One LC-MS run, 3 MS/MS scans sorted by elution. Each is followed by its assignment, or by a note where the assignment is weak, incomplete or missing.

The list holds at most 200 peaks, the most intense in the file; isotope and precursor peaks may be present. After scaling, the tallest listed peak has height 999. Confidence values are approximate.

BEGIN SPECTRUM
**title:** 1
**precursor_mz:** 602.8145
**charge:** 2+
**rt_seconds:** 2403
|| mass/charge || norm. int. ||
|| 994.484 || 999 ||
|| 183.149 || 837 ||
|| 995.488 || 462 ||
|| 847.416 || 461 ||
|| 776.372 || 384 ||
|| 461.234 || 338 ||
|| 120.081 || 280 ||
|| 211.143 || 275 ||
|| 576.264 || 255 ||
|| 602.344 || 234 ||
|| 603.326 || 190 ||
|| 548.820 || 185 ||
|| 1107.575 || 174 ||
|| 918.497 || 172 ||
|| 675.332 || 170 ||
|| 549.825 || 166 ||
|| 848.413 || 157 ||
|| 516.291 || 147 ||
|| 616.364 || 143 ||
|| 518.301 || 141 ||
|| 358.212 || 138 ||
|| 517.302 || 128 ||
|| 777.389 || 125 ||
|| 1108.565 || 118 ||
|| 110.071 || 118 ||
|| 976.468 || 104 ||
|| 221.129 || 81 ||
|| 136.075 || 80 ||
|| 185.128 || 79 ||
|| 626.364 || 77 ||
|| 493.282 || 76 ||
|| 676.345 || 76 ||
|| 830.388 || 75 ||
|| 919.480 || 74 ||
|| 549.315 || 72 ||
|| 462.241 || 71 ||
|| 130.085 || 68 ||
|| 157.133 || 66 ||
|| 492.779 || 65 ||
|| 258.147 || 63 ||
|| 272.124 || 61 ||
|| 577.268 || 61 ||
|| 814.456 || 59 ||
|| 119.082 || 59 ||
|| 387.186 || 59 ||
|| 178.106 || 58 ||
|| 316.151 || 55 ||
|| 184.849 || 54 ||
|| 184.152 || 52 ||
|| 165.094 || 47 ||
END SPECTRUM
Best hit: PIFATVDGQEK, probability 0.99
Chemical formula: C54H85N13O18; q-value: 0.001; Source protein: Mitochondrial-processing peptidase subunit alpha (Pmpca, P20069)
What each peak is: imm(F) 120.08, y1-NH3 130.09, a2 183.15, a2 isotope 184.15, b2 211.14, y2-H2O 258.15, int. VDG 272.12, int. TVD 316.15, b3 358.21, y3-NH3 387.19, y4 461.23, y4 isotope 462.24, y5 576.26, y5 isotope 577.27, y6 675.33, y7 776.37, y8-NH3 830.39, y8 847.42, y8 isotope 848.41, y9-H2O 976.47, y9 994.48, y9 isotope 995.49, y10 1107.58

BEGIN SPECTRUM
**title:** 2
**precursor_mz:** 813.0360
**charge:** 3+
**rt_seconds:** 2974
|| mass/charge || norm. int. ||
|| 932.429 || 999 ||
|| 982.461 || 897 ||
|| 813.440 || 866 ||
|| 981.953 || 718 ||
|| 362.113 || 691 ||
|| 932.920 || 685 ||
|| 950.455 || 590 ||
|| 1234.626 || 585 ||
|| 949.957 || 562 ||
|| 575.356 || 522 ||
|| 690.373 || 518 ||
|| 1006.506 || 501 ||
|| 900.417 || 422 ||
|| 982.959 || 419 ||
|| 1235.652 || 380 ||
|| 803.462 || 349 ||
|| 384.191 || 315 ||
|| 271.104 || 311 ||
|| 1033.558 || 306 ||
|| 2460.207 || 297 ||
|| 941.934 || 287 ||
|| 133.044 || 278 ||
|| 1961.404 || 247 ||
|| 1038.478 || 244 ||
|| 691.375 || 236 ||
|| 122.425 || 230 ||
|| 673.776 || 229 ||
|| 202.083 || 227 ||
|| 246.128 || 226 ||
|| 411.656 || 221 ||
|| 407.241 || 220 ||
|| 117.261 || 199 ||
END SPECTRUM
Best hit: NSC[Carbamidomethyl]IVC[Propionamide]NM[Oxidation]GHSNTEIDVTSLR, probability 0.35
What each peak is: imm(C(cam)) 133.04, b2 202.08, b3 362.11, y5 575.36, y6 690.37, y6 isotope 691.38, y7 803.46, y16-CH4SO++ 900.42, y16++ 932.43, y17-CH4SO++ 949.96, y17-CH4SO++ isotope 950.46, y17++ 981.95, y17++ isotope 982.46, y17++ 2nd isotope 982.96, y9 1033.56, y18++ 1038.48, y11 1234.63

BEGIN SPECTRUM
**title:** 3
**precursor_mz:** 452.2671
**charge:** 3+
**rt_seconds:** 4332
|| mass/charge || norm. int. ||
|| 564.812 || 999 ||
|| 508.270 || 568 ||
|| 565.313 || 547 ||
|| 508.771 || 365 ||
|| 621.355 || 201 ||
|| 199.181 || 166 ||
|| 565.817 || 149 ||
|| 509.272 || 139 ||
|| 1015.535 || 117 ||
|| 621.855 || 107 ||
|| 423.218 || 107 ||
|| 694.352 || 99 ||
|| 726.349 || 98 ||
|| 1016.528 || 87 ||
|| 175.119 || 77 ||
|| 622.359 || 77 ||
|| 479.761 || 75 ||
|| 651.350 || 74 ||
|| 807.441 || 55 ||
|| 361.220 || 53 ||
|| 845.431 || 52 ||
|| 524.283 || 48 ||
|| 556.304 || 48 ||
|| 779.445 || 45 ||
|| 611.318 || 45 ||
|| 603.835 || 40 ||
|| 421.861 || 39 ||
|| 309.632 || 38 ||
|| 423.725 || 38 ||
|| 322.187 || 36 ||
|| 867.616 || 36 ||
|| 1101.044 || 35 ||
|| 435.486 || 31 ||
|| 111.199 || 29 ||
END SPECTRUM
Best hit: LLLGLH[Carbamidomethyl]SELFR, probability 0.75
What each peak is: y1 175.12, a2 199.18, y2 322.19, y6++ 423.22, y7++ 479.76, y8++ 508.27, y8++ isotope 508.77, y8++ 2nd isotope 509.27, y9-NH3++ 556.30, y9++ 564.81, y9++ isotope 565.31, y9++ 2nd isotope 565.82, y10++ 621.36, y10++ isotope 621.86, y10++ 2nd isotope 622.36, y5 651.35, y6 845.43, y8 1015.54

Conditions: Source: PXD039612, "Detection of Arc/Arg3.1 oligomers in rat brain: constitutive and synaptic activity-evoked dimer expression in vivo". The sample was obtained from Rattus norvegicus. The study asks whether Arc/Arg3.1 forms oligomers in mammalian brain, using in situ crosslinking, Arc immunoprecipitation and SDS-PAGE. Gel bands matching Arc monomer, dimer or oligomer sizes were excised and analysed by LC-MS/MS to confirm Arc in them. Dentate gyrus tissue after LTP induction in rats was compared with contralateral control tissue by immunoblotting. Peptides were generated by digestion with trypsin. Fragmentation by HCD; spectra measured on Orbitrap Exploris 480.